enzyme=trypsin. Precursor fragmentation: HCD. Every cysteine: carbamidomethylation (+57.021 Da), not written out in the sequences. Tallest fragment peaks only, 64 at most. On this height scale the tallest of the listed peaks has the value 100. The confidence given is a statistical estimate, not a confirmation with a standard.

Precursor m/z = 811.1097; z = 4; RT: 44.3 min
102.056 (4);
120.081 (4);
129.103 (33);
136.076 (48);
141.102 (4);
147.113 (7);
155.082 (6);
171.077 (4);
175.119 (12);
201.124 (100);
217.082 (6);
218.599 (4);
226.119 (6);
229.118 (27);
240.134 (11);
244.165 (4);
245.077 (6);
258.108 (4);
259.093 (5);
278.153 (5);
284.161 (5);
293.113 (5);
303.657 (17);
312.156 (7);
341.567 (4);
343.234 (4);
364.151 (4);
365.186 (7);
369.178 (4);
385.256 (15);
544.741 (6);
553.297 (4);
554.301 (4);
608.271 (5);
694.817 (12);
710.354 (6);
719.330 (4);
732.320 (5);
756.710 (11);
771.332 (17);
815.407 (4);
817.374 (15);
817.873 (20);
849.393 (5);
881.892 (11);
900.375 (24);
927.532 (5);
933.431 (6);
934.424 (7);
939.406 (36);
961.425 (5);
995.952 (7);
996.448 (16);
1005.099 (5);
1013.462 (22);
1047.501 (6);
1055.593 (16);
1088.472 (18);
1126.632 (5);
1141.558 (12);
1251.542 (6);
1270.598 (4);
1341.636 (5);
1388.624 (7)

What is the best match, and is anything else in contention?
{"DLTDEEKQEYLN(+0.98)EYEAEKIEYNESMK": 0.98}

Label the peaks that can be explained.
201.12: a2+, 136.08: immonium Y, 939.41: y15++, 129.10: y1-H2O+, 229.12: b2+, 900.38: y7+, 1013.46: y8+, 817.87: y13++ M+1, 1088.47: b9+, 771.33: y6+, 996.45: y16++ M+1, 817.37: y13++, 1141.56: y9+, 881.89: y14++, 147.11: y1+, 312.16: b3-H2O+, 365.19: y3+, 995.95: y16++, 245.08: DE internal, 217.08: TD internal, 544.74: b9++, 1251.54: b10+, 1341.64: y11+, 293.11: EY internal, 278.15: y2+, 259.09: EE internal, 1005.10: y24+++, 608.27: y5+, 364.15: YEA internal, 1270.60: y10+, 102.06: immonium E, 258.11: QE internal